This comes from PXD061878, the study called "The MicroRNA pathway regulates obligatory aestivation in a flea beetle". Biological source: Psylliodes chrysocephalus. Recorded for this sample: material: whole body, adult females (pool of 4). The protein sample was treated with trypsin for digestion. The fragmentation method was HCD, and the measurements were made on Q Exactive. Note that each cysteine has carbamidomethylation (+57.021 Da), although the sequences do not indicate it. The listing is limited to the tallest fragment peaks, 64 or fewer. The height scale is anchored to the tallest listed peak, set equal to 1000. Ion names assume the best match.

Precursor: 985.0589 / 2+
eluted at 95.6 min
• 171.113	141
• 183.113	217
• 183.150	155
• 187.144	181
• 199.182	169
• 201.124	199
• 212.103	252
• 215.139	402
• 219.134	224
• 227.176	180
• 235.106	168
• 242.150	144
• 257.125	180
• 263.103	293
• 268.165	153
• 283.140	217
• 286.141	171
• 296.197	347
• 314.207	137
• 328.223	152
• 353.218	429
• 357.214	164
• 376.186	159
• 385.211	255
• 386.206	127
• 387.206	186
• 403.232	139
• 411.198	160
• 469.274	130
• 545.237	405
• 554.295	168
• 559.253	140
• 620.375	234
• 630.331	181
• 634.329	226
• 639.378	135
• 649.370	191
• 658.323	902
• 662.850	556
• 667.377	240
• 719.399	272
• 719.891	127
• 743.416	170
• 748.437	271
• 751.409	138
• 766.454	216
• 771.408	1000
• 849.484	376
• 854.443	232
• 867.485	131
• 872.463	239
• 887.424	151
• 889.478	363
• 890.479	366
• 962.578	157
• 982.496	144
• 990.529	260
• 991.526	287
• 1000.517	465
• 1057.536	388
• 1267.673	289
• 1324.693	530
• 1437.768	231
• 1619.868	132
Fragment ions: y2 +LS at 219.13; b2 +IG at 171.11; b3 +D at 286.14; b4 +V at 385.21; b5 +C at 545.24; b6 +L at 658.32; b7 +I at 771.41; b8 +T at 872.46; b10 +GA at 1000.52; b11 +G at 1057.54; b13 +PI at 1267.67; b14 +G at 1324.69; b15 +L at 1437.77; y2-H2O at 201.12; y3-H2O at 314.21; b8-H2O at 854.44; b10-H2O at 982.50; a4 at 357.21; a6 at 630.33; a7 at 743.42; GPI internal at 268.17; GAGP internal at 283.14; LIT internal at 328.22; CLI internal at 387.21
Best candidate: IGDVCLITGAGPIGLVTLLS
Confidence in the match: very strong, 99%
Chemical formula: C88H153N21O27S
Calculated mass: 1968.0966 Da
Precursor mass error: +3.4 ppm
Backbone bonds with an ion: 13 of 19
From protein: Sorbitol dehydrogenase (PSYICH_LOCUS7448, A0A9P0CUC1)
Taxon: Psylliodes chrysocephalus
Measured neutral mass: 1968.103 Da
Peptide ends: one end was not made by the enzyme
Order not shown by the fragments: I1-G2, G9-A10, P12-I13, V16-L18, L19-S20